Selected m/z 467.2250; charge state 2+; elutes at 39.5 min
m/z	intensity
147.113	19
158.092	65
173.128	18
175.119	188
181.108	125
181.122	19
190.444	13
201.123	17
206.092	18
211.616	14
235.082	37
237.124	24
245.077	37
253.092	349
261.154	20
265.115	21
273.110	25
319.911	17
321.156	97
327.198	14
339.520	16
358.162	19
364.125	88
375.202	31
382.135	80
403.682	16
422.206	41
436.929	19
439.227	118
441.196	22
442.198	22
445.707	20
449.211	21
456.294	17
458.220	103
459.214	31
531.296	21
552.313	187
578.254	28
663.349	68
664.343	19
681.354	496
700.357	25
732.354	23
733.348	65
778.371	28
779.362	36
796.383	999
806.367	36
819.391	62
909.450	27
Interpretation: HDEITYR [0.99]
Mods: none | Chemical formula: C40H60N12O14 | Precursor mass error: +0.3 ppm | Explained intensity: 79% | Organism: Bdellovibrio bacteriovorus | Neutral mass: 932.435 Da | Order taken from the database: T5-Y6
Marked peaks: y1 at 175.119; y3 at 439.227; y4 at 552.313; y5 at 681.354; y6 at 796.383; b2 at 253.092; b3 at 382.135; y1-NH3 at 158.092; y2-NH3 at 321.156; y3-NH3 at 422.206; y5-H2O at 663.349; y6-H2O at 778.371; y6-NH3 at 779.362; b2-H2O at 235.082; b3-H2O at 364.125; b5-H2O at 578.254; parent-H2O++ at 458.220; int(TY-CO) at 237.124; int(DE) at 245.077; int(TY) at 265.115; int(DEI) at 358.162

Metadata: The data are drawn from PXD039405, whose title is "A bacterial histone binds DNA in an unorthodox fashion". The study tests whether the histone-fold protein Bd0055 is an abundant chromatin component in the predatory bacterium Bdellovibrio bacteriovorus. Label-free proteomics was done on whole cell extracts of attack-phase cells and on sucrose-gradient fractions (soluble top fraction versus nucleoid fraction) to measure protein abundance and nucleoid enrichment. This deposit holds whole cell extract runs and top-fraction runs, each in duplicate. The sample: organism: Bdellovibrio bacteriovorus; material: cells; extract: whole cell extract; method: Q Exactive, HCD, 120 min gradient. Proteins were proteolysed with trypsin. The fragments were produced by HCD.